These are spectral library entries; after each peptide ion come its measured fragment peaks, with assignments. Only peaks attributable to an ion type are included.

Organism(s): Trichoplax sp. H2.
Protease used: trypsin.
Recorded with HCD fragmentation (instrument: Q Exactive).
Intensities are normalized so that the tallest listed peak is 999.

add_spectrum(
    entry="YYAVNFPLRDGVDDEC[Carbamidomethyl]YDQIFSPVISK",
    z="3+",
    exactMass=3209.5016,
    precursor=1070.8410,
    mz=[234.143, 242.149, 244.091, 284.159, 299.137, 327.132, 347.227, 397.241, 398.169, 469.242, 497.240, 543.346, 630.379, 741.331, 758.339, 777.447, 890.530, 891.534, 1018.583, 1133.615, 1227.078, 1227.574, 1239.603, 1296.662, 1357.628, 1395.710, 1567.758, 1585.741, 1625.744, 1754.812],
    intensity=[387, 53, 167, 140, 940, 775, 339, 82, 999, 146, 120, 714, 504, 61, 75, 771, 183, 183, 59, 176, 157, 446, 56, 151, 71, 59, 63, 73, 68, 60],
    annotation=["y2", "internal QI", "internal DQ", "internal SPV", "a2", "b2", "y3", "internal SPVI", "b3", "a4", "b4", "y5", "y6", "b6-NH3", "b6", "y7", "y8", "y8 13C", "y9", "y10", "y21++", "y21++ 13C", "b10", "y11", "y23++", "b12", "y13-H2O", "y13", "b14", "b15"]
)
Reliability: high

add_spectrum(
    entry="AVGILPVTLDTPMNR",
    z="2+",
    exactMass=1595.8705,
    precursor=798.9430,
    mz=[143.118, 171.112, 175.119, 228.134, 270.181, 284.197, 313.222, 341.217, 572.293, 618.304, 947.456, 1143.587, 1256.668],
    intensity=[539, 218, 145, 448, 84, 141, 431, 506, 517, 485, 145, 999, 209],
    annotation=["a2", "b2", "y1", "b3", "internal VGI", "internal GIL", "a4", "b4", "y10++", "y5", "y8", "y10", "y11"]
)
Reliability: high

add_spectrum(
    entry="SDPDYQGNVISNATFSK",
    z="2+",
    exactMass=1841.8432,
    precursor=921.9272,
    mz=[129.102, 130.086, 136.075, 147.112, 185.092, 213.087, 234.145, 292.129, 376.148, 381.211, 397.134, 482.263, 504.209, 553.297, 578.208, 688.251, 689.228, 706.261, 754.373, 812.388, 820.899, 867.457, 966.520, 1089.475, 1137.594, 1248.627, 1265.650],
    intensity=[66, 42, 110, 55, 107, 999, 182, 50, 365, 209, 49, 246, 354, 98, 201, 74, 61, 110, 494, 83, 551, 593, 203, 66, 607, 107, 102],
    annotation=["y1-H2O", "y1-NH3", "immonium Y", "y1", "internal DP-CO", "internal DP", "y2", "internal YQ", "internal PDY", "y3", "b4-H2O", "y4", "internal PDYQ", "y5", "b5", "b6-H2O", "b6-NH3", "b6", "y7", "y15-NH3++", "y15++", "y8", "y9", "b10", "y11", "y12-NH3", "y12"]
)
Reliability: high

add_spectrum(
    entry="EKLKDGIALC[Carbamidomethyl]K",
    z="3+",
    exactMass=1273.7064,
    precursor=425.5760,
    mz=[74.061, 84.045, 84.081, 86.097, 88.040, 101.108, 102.055, 129.102, 130.086, 133.043, 147.113, 240.133, 289.131, 307.143, 345.160, 353.220, 420.228, 481.312, 491.263, 499.325, 587.324],
    intensity=[97, 163, 369, 999, 27, 17, 89, 799, 131, 112, 191, 103, 17, 191, 18, 25, 88, 21, 194, 28, 61],
    annotation=["y1++", "immonium E-H2O", "immonium K-NH3", "immonium L/I", "immonium D", "immonium K", "a1", "y1-H2O", "y1-NH3", "immonium C(cam)", "y1", "b2-H2O", "y2-H2O", "y2", "internal ALC[Carbamidomethyl]", "b3-H2O", "y3", "b4-H2O", "y4", "b4", "y5-NH3"]
)
Reliability: high

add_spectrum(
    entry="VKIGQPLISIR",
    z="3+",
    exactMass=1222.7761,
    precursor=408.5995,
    mz=[60.045, 70.066, 72.081, 84.045, 84.081, 86.097, 101.071, 143.118, 158.093, 171.113, 173.129, 175.119, 183.113, 201.123, 211.144, 228.172, 271.176, 288.203, 299.171, 312.196, 349.730, 375.235, 488.318, 516.333, 526.333],
    intensity=[14, 506, 729, 70, 120, 999, 49, 13, 45, 20, 51, 137, 16, 276, 25, 13, 12, 48, 19, 45, 18, 149, 206, 50, 53],
    annotation=["immonium S", "immonium P", "immonium V", "immonium Q-NH3", "immonium K-NH3", "immonium L/I", "immonium Q", "internal IG-CO", "y1-NH3", "internal IG", "internal IS-CO", "y1", "internal IS-H2O", "internal IS", "b2-NH3", "b2", "y2-NH3", "y2", "internal IGQ", "b6++", "y6++", "y3", "y4", "b10-H2O++", "b5"]
)
Reliability: high

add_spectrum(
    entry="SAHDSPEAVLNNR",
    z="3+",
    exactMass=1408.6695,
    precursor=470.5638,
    mz=[102.055, 110.072, 158.092, 175.119, 289.122, 289.161, 296.134, 298.127, 362.647, 386.176, 398.168, 403.204, 411.162, 480.184, 498.194, 499.261, 516.288, 615.358, 686.395, 724.288, 795.326, 894.391],
    intensity=[123, 270, 50, 406, 48, 156, 58, 163, 57, 91, 53, 564, 150, 118, 355, 50, 999, 245, 188, 213, 226, 56],
    annotation=["immonium E", "immonium H", "y1-NH3", "y1", "b6-H2O++", "y2", "b3", "b6++", "b7++", "y3-NH3", "b8++", "y3", "b4", "b5-H2O", "b5", "y4-NH3", "y4", "y5", "y6", "b7", "b8", "b9"]
)
Reliability: high